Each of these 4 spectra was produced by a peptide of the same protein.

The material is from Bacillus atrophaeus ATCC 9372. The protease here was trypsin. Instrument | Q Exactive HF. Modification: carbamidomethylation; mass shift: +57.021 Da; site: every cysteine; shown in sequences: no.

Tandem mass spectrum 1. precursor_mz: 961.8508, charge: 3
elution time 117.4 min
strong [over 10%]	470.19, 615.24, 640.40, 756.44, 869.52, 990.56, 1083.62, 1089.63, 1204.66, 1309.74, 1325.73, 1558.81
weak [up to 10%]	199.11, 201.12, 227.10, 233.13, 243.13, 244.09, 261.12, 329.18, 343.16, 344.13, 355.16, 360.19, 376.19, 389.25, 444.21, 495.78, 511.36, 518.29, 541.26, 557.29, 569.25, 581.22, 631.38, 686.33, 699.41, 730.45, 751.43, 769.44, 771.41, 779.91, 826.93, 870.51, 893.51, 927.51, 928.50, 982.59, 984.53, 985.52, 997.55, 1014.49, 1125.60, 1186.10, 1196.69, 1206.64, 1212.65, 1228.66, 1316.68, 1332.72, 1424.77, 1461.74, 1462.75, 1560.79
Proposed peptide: SLQDIEKLGVLEPEQDVPYVLETIR, almost certain
Labelled peaks: 199.11 internal EP-CO, 201.12 b2, 227.10 internal EP, 233.13 internal PY-CO, 243.13 internal IE, 244.09 internal QD, 261.12 internal PY, 329.18 b3, 343.16 internal QDV, 355.16 internal PEQ, 360.19 internal VPY, 389.25 y3, 444.21 b4, 470.19 internal PEQD, 495.78 y8^2, 518.29 y4, 557.29 b5, 569.25 internal PEQDV, 631.38 y5, 686.33 b6, 730.45 y6, 779.91 y13^2, 893.51 y7, 927.51 b8, 984.53 b9, 990.56 y8, 1089.63 y9, 1196.69 b11, 1204.66 y10, 1325.73 b12, 1332.72 y11, 1461.74 y12, 1462.75 y12 13C, 1558.81 y13

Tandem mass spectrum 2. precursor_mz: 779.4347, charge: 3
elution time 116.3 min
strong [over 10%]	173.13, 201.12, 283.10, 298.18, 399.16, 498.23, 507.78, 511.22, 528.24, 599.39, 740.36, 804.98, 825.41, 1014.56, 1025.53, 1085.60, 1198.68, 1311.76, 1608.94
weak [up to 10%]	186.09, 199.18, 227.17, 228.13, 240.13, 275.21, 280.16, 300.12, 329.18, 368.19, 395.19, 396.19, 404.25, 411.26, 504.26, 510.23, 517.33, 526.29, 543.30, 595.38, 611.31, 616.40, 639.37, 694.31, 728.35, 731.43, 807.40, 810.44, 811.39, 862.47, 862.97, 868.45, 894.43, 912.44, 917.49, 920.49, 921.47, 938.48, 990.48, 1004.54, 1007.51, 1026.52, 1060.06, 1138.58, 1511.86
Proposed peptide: TVQGNLDPSILLAPWDVIEKK, almost certain
Labelled peaks: 173.13 a2, 186.09 internal QG, 199.18 internal IL-CO, 201.12 b2, 227.17 internal IL, 228.13 internal VQ, 275.21 y2, 280.16 internal PSI-H2O, 298.18 internal PSI, 329.18 b3, 368.19 b4-H2O, 399.16 internal PWD, 404.25 y3, 411.26 internal PSIL, 498.23 internal PWDV, 507.78 y8^2, 517.33 y4, 543.30 y9^2, 595.38 internal PSILLA, 599.39 y5-NH3, 616.40 y5, 728.35 b7, 731.43 y6, 740.36 internal PWDVIE, 804.98 y14^2, 807.40 b8-H2O, 825.41 b8, 862.47 y15^2, 862.97 y15^2 13C, 894.43 b9-H2O, 912.44 b9, 917.49 y7, 1004.54 y18^2, 1007.51 b10-H2O, 1014.56 y8, 1025.53 b10, 1060.06 y19-NH3^2, 1085.60 y9, 1198.68 y10, 1311.76 y11, 1511.86 y13, 1608.94 y14

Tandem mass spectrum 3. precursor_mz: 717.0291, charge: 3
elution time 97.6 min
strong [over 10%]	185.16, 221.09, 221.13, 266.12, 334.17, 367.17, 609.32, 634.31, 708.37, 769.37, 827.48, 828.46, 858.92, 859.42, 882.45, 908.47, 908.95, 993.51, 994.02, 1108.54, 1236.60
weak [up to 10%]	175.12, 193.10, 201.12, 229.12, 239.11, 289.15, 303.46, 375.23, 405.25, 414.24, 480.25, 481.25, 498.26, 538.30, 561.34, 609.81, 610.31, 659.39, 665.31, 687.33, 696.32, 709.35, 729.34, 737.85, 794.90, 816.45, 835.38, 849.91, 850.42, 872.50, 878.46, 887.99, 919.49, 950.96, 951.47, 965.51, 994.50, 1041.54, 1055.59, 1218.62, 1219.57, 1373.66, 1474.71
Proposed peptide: YGLVEITHQPELCAYVTR, almost certain
Labelled peaks: 175.12 y1, 193.10 a2, 201.12 internal VT, 221.09 b2, 229.12 internal VE, 239.11 internal TH, 266.12 internal HQ, 334.17 b3, 367.17 internal THQ, 375.23 y3, 480.25 internal ITHQ, 538.30 y4, 609.81 y10-H2O^2, 610.31 y10-H2O^2 13C, 634.31 b11^2, 687.33 y11^2, 729.34 y12-NH3^2, 737.85 y12^2, 769.37 y6, 849.91 y14-H2O^2, 850.42 y14-NH3^2, 858.92 y14^2, 859.42 y14^2 13C, 882.45 y7, 908.47 y15^2, 993.51 y17^2, 1041.54 b9, 1108.54 y9, 1218.62 y10-H2O, 1219.57 y10-NH3, 1236.60 y10, 1373.66 y11, 1474.71 y12

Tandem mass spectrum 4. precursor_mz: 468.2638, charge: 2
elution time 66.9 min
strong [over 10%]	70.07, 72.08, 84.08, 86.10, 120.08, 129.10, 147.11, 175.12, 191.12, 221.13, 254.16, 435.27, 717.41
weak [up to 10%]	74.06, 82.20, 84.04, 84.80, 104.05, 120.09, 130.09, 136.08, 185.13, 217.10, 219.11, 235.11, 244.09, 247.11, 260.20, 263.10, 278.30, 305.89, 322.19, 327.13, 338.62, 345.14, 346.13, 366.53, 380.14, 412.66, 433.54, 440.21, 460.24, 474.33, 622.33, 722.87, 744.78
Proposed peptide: AFNETLLK, almost certain
Labelled peaks: 74.06 imm T, 84.04 imm E-H2O, 84.08 imm K-NH3, 86.10 imm L/I, 120.08 imm F, 129.10 y1-H2O, 130.09 y1-NH3, 147.11 y1, 191.12 a2, 219.11 b2, 244.09 internal NE, 260.20 y2, 327.13 internal NET-H2O, 345.14 internal NET, 474.33 y4, 717.41 y6

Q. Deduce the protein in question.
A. Uroporphyrinogen decarboxylase (hemE, A0ABM5LUQ1).

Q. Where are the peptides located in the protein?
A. AFNETLLK (4-11), YGLVEITHQPELCAYVTR (43-60), SLQDIEKLGVLEPEQDVPYVLETIR (104-128), TVQGNLDPSILLAPWDVIEKK (280-300).

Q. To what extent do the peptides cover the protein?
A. A total of 72 of 351 residues (21%).